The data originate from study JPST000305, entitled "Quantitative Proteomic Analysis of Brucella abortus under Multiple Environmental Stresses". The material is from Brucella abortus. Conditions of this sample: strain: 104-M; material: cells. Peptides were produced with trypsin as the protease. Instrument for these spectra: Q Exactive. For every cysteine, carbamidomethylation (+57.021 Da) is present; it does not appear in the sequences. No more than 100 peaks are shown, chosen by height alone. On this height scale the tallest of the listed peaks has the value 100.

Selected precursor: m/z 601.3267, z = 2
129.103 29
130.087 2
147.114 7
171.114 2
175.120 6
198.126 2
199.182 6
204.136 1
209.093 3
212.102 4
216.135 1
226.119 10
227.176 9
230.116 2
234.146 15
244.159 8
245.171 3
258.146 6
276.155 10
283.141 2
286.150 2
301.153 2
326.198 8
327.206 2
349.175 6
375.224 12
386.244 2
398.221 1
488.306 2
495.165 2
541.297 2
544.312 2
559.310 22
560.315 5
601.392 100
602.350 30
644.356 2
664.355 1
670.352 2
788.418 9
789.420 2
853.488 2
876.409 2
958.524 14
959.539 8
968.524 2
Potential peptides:
1. DKGLTQPIDSK - 0.99
Modified residues: none
Formula: C51H88N14O19
Monoisotopic mass: 1200.6350 Da
Error: +3.2 ppm
Share of listed intensity explained: 39%
Backbone bonds with an ion: 8 of 10
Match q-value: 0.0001
From protein: Iron compound ABC transporter, periplasmic iron compound-binding protein, hypothetical (BruAb2_0530, Q578I6)
Species: Brucella abortus
Measured neutral mass: 1200.639 Da
Residues the ladder does not order: D1-K2, P7-I8
Ions assigned: {"129.103": "y1-H2O", "130.087": "y1-NH3", "147.114": "y1", "171.114": "internal GL", "216.135": "a2", "226.119": "b2-H2O", "230.116": "internal TQ", "234.146": "y2", "258.146": "b5^2", "283.141": "b3-H2O", "301.153": "b3", "349.175": "y3", "541.297": "y5-H2O", "559.310": "y5", "560.315": "y5 iso1", "670.352": "y6-NH3", "788.418": "y7", "789.420": "y7 iso1", "853.488": "b8", "958.524": "y9", "968.524": "b9"}